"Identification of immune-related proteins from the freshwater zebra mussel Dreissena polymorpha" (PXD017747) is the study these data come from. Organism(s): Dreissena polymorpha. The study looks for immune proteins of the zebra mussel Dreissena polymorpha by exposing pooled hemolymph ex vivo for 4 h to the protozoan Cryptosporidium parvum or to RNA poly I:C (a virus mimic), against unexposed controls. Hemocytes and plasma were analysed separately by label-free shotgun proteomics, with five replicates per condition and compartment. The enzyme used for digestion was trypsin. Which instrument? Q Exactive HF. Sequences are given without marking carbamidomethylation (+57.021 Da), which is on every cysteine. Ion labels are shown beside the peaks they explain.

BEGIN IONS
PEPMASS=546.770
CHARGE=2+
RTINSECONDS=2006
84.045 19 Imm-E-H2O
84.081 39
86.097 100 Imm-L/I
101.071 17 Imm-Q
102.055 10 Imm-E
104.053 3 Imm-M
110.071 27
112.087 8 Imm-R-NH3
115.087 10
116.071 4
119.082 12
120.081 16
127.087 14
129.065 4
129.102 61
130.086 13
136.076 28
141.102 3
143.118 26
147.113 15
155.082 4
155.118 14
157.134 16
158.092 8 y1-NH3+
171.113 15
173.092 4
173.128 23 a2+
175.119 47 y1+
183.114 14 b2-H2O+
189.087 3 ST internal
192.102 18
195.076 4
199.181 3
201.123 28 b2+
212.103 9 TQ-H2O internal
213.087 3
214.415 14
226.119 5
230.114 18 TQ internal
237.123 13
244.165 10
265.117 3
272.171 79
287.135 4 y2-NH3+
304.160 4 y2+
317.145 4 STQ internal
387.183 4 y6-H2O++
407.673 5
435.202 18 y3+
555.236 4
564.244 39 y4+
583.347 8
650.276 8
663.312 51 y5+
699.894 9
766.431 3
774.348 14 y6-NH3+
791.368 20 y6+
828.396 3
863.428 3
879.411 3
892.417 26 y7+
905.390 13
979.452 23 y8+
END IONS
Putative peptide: LSTQVEMER, 99%
Modified residues: none
Calculated mass: 1091.5281 Da
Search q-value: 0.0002
Taxon: Dreissena polymorpha
Precursor neutral mass: 1091.525 Da